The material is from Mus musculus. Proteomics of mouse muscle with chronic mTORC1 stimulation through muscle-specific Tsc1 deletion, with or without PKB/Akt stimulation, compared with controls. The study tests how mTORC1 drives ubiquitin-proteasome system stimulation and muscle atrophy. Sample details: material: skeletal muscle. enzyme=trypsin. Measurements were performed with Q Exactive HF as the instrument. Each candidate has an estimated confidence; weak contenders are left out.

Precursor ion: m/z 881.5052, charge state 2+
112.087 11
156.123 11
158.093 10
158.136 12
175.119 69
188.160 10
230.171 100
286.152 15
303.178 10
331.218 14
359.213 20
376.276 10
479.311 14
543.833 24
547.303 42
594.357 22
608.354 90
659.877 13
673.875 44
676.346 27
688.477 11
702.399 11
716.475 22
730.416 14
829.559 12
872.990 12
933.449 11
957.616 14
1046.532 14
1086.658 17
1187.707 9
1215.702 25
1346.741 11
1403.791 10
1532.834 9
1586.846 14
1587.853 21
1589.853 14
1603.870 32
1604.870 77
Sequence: [TMT6plex]-EK[TMT6plex]LQEEMLQR
Reliability: 0.99
Lower-ranked matches: none close
Calculated mass: 1760.9860 Da | Precursor error: +5.6 ppm | Share of listed intensity explained: 72% | Bond coverage: 9 of 9 | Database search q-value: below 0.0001 | Species: Mus musculus | Observed mass: 1760.996 Da
Identified fragments:
112.087: immonium R-17
158.093: y1-17
175.119: y1
230.171: whole tag
286.152: y2-17
303.178: y2
331.218: a1
359.213: b1
543.833: b5(2+)
547.303: y4
608.354: b6(2+)
673.875: b7(2+)
676.346: y5
688.477: a2
702.399: y9(2+)
716.475: b2
730.416: b8(2+)
829.559: b3
872.990: precursor-17(2+)
933.449: y7
957.616: b4
1046.532: y8
1086.658: b5
1187.707: a6
1215.702: b6
1346.741: b7
1403.791: y9